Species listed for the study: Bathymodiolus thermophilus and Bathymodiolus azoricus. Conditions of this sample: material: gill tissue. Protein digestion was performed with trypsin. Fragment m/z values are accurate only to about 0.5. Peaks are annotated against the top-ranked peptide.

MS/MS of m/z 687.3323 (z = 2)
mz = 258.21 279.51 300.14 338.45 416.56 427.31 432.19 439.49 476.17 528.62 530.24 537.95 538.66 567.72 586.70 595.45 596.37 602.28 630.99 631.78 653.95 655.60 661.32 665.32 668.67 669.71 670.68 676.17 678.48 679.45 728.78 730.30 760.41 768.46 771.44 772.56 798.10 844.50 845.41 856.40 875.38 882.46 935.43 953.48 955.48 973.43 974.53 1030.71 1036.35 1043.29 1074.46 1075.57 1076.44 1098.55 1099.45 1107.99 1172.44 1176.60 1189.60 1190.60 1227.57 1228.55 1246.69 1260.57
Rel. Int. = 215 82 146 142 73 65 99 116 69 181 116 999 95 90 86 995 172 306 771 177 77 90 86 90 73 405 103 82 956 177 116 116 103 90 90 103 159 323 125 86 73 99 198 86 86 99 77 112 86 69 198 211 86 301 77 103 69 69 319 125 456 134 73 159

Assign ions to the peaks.
602.28	y4+
730.30	y5+ +K
844.50	y6+ +N
973.43	y7+ +E
1074.46	y8+ +T
537.95	y8++
1189.60	y9+ +D
595.45	y9++
1260.57	y10+ +A
630.99	y10++
300.14	b3+ +LAD
530.24	b5+ +TE
935.43	b8+ +NKY
1098.55	b9+ +Y
1227.57	b10+ +E
258.21	y2-H2O+
955.48	y7-H2O+
1172.44	y9-NH3+
678.48	precursor-H2O++
845.41	y6+ iso1
974.53	y7+ iso1
1099.45	b9+ iso1
1190.60	y9+ iso1
1228.55	b10+ iso1

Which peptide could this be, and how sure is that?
{"LADTENKYYEK": "confident"}

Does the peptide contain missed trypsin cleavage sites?
Missed after K7; count 1.

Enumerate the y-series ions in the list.
y4, y5, y6, y7, y8, y9 and y10.